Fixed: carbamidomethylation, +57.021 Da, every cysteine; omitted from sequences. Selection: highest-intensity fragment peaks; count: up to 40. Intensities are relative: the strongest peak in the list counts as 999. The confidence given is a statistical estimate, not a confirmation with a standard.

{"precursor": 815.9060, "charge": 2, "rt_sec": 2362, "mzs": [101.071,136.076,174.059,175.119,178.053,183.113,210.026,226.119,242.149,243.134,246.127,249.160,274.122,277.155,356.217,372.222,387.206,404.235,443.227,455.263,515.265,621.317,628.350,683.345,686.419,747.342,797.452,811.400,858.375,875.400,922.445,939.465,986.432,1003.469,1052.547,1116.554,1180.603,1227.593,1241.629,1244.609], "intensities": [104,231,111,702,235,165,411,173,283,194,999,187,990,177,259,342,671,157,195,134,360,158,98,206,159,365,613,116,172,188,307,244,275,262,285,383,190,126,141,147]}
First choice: CLLQIQQGGNM(ox)PQK, 99%
PTMs: oxidation on M11 | Molecular formula: C67H115N21O22S2 | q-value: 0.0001
Fragment annotation: 101.071 (imm. Q), 226.119 (internal PQ), 242.149 (internal LQ), 246.127 (a2), 274.122 (b2), 372.222 (y3), 387.206 (b3), 455.263 (y4-CH4SO), 515.265 (b4), 628.350 (b5), 683.345 (y7-CH4SO), 747.342 (y7), 858.375 (y8-NH3), 875.400 (y8), 939.465 (y9-CH4SO), 986.432 (y9-NH3), 1003.469 (y9), 1052.547 (y10-CH4SO), 1116.554 (y10), 1180.603 (y11-CH4SO), 1227.593 (y11-NH3), 1244.609 (y11)

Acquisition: Protein digestion was performed with trypsin. MS2 spectra: HCD, acquired on Q Exactive.